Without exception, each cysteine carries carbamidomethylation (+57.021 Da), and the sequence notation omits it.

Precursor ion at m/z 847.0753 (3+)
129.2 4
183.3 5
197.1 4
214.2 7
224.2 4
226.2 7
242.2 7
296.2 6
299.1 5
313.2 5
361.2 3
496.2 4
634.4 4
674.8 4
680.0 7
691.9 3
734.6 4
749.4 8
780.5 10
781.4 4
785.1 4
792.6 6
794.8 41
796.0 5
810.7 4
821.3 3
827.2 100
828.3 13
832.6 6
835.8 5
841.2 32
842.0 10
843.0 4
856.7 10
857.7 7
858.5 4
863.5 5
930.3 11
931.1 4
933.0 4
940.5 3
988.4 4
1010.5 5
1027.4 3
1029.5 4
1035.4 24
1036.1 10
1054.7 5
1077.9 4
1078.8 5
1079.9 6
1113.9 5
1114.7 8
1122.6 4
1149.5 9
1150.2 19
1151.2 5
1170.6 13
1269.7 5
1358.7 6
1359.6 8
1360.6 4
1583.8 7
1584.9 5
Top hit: QLAASPIFGAPKPFSSCPCSSSSR
Chance of being right: 99%
Formula: C109H171N31O35S2
Calculated mass: 2538.1995 Da
Mass error: +1.8 ppm
Backbone bonds with an ion: 11 of 23
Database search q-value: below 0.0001
Neutral mass: 2538.204 Da
Order taken from the database: Q1-L2, P6-I7, G9-A10, P11-K12, P13-S15, P18-R24
Annotation:
a2: 214.2
b2-H2O: 224.2
b2: 242.2
b3-NH3: 296.2
b3: 313.2
y12++: 680.0
y7: 780.5
y7 iso1: 781.4
y14++: 792.6
prec-H2O+++: 841.2
y16++: 856.7
y17++: 930.3
y8: 940.5
y9-NH3: 1010.5
y9: 1027.4
y19++: 1035.4
y20++: 1078.8
y22++: 1149.5
y12: 1358.7
y14: 1583.8
y14 iso1: 1584.9

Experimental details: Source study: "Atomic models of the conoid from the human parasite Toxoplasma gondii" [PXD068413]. Taxonomy: Toxoplasma gondii. Proteolysis: trypsin. Instrument: Orbitrap Eclipse. Fragment tolerance: 0.5 m/z.